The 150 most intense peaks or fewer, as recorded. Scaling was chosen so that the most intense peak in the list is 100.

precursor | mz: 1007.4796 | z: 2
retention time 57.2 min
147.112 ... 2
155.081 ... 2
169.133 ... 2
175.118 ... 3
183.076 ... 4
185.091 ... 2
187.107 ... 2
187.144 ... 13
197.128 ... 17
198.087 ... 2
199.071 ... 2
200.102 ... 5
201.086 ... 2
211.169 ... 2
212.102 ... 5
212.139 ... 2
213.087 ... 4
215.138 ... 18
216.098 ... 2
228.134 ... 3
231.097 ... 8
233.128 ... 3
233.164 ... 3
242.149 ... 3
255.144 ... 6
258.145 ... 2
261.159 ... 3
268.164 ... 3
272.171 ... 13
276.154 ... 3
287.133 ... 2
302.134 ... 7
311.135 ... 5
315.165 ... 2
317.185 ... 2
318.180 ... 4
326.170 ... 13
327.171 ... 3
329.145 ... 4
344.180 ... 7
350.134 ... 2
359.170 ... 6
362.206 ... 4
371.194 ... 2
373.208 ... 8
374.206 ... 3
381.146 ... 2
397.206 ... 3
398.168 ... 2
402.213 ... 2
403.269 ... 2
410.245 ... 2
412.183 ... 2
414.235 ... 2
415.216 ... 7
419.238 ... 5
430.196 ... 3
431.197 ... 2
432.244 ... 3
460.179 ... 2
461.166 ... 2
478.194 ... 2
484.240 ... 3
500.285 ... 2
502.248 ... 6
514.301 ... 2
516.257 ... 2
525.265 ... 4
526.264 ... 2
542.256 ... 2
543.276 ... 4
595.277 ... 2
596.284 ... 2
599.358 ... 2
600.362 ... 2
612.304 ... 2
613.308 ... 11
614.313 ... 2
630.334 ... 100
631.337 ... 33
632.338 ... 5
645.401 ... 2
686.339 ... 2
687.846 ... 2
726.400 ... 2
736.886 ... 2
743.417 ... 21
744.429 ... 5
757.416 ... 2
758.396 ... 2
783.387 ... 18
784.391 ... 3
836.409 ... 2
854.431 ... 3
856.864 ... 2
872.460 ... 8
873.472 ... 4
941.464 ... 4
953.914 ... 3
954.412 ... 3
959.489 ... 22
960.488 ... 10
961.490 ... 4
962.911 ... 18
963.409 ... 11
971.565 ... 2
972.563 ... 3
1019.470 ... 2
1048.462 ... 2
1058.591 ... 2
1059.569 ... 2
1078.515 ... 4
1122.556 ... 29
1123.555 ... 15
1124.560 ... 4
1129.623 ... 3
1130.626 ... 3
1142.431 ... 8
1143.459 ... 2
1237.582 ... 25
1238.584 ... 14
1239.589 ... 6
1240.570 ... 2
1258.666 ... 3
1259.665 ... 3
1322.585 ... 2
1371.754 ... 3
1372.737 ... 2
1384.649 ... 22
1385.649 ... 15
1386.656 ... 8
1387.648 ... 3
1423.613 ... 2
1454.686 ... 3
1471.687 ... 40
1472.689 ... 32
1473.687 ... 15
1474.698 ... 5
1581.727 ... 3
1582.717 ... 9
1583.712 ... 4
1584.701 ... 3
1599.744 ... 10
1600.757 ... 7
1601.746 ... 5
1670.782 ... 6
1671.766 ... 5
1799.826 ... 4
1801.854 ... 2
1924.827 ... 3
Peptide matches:
1. LTEAQSFDYSEIPNFPR	99%
Modifications: none
Chemical formula: C91H132N22O30
Calculated monoisotopic mass: 2012.9480 Da
Backbone bonds with an ion: 13 of 16
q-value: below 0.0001
Source protein: Purine nucleoside phosphorylase (PNP, A0A8C0MLT7)
Residues: 43-59
Organism: Canis lupus
Order not fixed by the main ion series: L1-T2, S6-F7, P13-N14
Peak identities:
| m/z | ion |
|---|---|
| 175.118 | y1 |
| 183.076 | int EA-H2O |
| 187.144 | a2 |
| 197.128 | b2-H2O |
| 198.087 | int QS-H2O |
| 200.102 | int AQ |
| 201.086 | int EA |
| 212.102 | int PN |
| 213.087 | int TE-H2O |
| 215.138 | b2 |
| 216.098 | int QS |
| 231.097 | int TE |
| 255.144 | y2-NH3 |
| 272.171 | y2 |
| 287.133 | int AQS |
| 302.134 | int TEA |
| 311.135 | int EAQ-H2O |
| 326.170 | b3-H2O |
| 327.171 | b3-H2O iso1 |
| 329.145 | int EAQ |
| 344.180 | b3 |
| 350.134 | int SFD |
| 359.170 | int PNF |
| 397.206 | b4-H2O |
| 402.213 | y3-NH3 |
| 415.216 | b4 |
| 419.238 | y3 |
| 478.194 | int QSFD |
| 516.257 | y4-NH3 |
| 525.265 | b5-H2O |
| 526.264 | b5-H2O iso1 |
| 543.276 | b5 |
| 612.304 | b6-H2O |
| 613.308 | y5-NH3 |
| 614.313 | y5-NH3 iso1 |
| 630.334 | y5 |
| 631.337 | y5 iso1 |
| 632.338 | y5 iso2 |
| 726.400 | y6-NH3 |
| 743.417 | y6 |
| 872.460 | y7 |
| 959.489 | y8 |
| 960.488 | y8 iso1 |
| 961.490 | y8 iso2 |
| 1122.556 | y9 |
| 1123.555 | y9 iso1 |
| 1124.560 | y9 iso2 |
| 1237.582 | y10 |
| 1238.584 | y10 iso1 |
| 1239.589 | y10 iso2 |
| 1471.687 | y12 |
| 1472.689 | y12 iso1 |
| 1473.687 | y12 iso2 |
| 1474.698 | y12 iso3 |
| 1581.727 | y13-H2O |
| 1582.717 | y13-NH3 |
| 1583.712 | y13-NH3 iso1 |
| 1599.744 | y13 |
| 1600.757 | y13 iso1 |
| 1670.782 | y14 |
| 1799.826 | y15 |

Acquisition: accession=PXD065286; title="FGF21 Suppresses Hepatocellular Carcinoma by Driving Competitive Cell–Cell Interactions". The sample was sourced from Canis lupus familiaris. Sample details: strain: MDCK; material: cells; genotype: FLAG-tagged ASK1 stable expression with tetracycline-inducible Scrib shRNA; extract: biotin switch, anti-FLAG immunoprecipitation of ASK1, trypsin digest. The proteins were cleaved with trypsin. The experiment used Q Exactive as its mass spectrometer.